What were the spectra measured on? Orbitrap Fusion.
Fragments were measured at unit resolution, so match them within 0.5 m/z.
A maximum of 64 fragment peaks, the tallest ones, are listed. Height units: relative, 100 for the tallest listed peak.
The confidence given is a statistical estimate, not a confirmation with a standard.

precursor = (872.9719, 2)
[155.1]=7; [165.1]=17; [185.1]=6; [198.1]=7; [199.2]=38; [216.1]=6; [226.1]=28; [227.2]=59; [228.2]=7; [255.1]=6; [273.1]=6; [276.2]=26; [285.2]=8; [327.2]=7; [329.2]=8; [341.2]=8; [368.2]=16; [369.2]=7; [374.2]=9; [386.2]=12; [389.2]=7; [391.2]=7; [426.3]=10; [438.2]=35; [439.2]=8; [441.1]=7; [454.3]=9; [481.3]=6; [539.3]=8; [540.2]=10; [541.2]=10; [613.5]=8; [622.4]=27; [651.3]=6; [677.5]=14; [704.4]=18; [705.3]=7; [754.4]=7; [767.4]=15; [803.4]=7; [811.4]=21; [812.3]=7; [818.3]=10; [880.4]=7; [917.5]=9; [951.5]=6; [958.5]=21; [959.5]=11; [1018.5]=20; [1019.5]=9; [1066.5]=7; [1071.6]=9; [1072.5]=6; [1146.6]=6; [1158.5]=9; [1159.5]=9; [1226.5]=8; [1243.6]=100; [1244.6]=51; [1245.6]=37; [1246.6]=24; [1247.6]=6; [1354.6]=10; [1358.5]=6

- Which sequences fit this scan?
  ILFQPQTNVYDSLAK[Label:13C(6)15N(2)]
Confidence: near certain, 99%
Other candidates: none

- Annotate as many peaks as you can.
  * 155.1 = y1
* 199.2 = a2
* 226.1 = y2
* 227.2 = b2
* 374.2 = b3
* 426.3 = y4
* 622.4 = y11^2
* 677.5 = y12-H2O^2
* 704.4 = y6
* 705.3 = y6 iso1
* 803.4 = y7
* 811.4 = b7-NH3
* 812.3 = b7-NH3 iso1
* 917.5 = y8
* 1018.5 = y9
* 1019.5 = y9 iso1
* 1146.6 = y10
* 1226.5 = y11-NH3
* 1243.6 = y11
* 1244.6 = y11 iso1
* 1354.6 = y12-NH3

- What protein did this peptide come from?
  Protein transport protein Sec24D (SEC24D, O94855), residues 609 to 623.